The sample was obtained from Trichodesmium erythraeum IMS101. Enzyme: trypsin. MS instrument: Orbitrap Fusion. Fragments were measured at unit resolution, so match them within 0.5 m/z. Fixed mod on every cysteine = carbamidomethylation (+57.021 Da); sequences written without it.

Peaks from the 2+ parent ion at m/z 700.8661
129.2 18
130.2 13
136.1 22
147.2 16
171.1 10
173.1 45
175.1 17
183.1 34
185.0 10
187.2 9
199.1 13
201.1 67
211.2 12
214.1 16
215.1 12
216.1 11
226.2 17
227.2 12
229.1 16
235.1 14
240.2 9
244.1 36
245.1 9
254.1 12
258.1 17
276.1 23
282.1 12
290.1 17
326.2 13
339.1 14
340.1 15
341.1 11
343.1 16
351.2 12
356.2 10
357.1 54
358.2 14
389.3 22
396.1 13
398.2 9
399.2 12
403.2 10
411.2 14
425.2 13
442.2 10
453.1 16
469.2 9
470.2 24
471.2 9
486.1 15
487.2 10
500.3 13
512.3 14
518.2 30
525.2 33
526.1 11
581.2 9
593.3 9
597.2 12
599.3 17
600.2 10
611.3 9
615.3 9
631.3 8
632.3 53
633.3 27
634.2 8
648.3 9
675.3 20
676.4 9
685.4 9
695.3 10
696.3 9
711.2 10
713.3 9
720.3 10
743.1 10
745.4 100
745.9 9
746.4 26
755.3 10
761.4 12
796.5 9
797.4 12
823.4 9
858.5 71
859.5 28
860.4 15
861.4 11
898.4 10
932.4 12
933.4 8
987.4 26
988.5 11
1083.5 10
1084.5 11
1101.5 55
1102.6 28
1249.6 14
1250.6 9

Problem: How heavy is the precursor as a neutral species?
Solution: It is 1399.718 Da, since (m/z − 1.00728) × 2 gives that value.

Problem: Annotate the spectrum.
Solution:
mz,ion
147.2,y(1)
276.1,y(2)
389.3,y(3)
518.2,y(4)
632.3,y(5)
745.4,y(6)
858.5,y(7)
987.4,y(8)
1101.5,y(9)
201.1,b(2)
500.3,y(4)-H2O
615.3,y(5)-NH3
1084.5,y(9)-NH3
183.1,b(2)-H2O
282.1,b(3)-H2O
396.1,b(4)-H2O
525.2,b(5)-H2O
173.1,a(2)
633.3,y(5) isotope
859.5,y(7) isotope
988.5,y(8) isotope
1102.6,y(9) isotope

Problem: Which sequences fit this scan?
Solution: EAVNELLNELEK
ID confidence: confident

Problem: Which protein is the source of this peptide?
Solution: chorismate mutase (Tery_2493, Q111X4), residues 24 to 35.